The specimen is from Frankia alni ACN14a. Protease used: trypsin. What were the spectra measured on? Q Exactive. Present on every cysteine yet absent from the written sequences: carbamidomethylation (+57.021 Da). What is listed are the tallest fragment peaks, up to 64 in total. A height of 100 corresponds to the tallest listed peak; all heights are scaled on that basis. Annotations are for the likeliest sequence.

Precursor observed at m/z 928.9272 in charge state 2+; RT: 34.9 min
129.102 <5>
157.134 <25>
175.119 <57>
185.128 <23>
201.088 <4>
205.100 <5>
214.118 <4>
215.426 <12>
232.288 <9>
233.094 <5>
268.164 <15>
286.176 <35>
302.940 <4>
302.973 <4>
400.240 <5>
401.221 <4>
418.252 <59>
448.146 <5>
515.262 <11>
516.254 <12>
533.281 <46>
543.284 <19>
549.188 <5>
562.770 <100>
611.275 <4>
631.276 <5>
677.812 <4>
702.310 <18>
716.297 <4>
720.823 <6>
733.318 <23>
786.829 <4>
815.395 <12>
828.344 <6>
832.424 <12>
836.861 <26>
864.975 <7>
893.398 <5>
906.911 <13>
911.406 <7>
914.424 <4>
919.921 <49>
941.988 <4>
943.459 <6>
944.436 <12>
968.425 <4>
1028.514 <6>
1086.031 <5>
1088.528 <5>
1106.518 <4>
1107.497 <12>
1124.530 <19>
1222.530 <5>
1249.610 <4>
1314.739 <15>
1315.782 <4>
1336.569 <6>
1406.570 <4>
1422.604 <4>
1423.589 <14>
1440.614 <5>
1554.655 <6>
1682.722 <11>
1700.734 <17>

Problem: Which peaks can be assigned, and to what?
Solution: 157.134 = a2+, 175.119 = y1+, 185.128 = b2+, 205.100 = int(TM-CO), 233.094 = int(TM), 268.164 = b3-H2O+, 286.176 = b3+, 400.240 = y3-H2O+, 401.221 = y3-NH3+, 418.252 = y3+, 448.146 = int(MSND), 515.262 = y4-H2O+, 516.254 = y4-NH3+, 533.281 = y4+, 562.770 = y9++, 611.275 = y10-H2O++, 631.276 = y5-NH3+, 702.310 = y6-NH3+, 716.297 = b7-NH3+, 720.823 = y12++, 733.318 = b7+, 815.395 = y7-NH3+, 828.344 = y14-NH3++, 832.424 = y7+, 836.861 = y14++, 893.398 = y15++, 919.921 = precursor-H2O++, 943.459 = y8-H2O+, 944.436 = y8-NH3+, 1106.518 = y9-H2O+, 1107.497 = y9-NH3+, 1124.530 = y9+, 1222.530 = y10-NH3+, 1336.569 = y11-NH3+, 1422.604 = y12-H2O+, 1423.589 = y12-NH3+, 1440.614 = y12+, 1554.655 = y13-NH3+, 1682.722 = b15+

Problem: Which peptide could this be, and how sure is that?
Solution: ALTMSNDYELADDSRR
Estimated confidence: high